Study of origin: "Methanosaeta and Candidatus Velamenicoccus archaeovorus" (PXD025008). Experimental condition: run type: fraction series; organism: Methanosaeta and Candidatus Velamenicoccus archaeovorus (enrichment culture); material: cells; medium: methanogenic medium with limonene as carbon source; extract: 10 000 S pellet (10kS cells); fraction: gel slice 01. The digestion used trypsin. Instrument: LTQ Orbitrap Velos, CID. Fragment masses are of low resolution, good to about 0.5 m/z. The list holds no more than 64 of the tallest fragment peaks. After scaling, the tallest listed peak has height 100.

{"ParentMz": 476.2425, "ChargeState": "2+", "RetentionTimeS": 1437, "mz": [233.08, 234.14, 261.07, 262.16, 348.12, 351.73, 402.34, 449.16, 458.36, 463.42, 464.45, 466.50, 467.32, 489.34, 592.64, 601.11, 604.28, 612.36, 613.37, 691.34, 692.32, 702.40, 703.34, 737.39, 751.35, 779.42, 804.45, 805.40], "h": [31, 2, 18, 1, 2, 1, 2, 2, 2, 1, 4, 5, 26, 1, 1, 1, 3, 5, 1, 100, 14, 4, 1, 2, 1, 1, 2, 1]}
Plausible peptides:
1. FISDDQVK: 0.99
Modified residues: none
Calculated monoisotopic mass: 950.4709 Da
Mass error: -0.5 ppm
Share of listed intensity explained: 83%
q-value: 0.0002
Precursor neutral mass: 950.470 Da
Order taken from the database: D4-K8
Peaks accounted for: 233.08 [a2], 261.07 [b2], 348.12 [b3], 467.32 [p-H2O++], 604.28 [y5], 691.34 [y6], 692.32 [y6 13C], 804.45 [y7]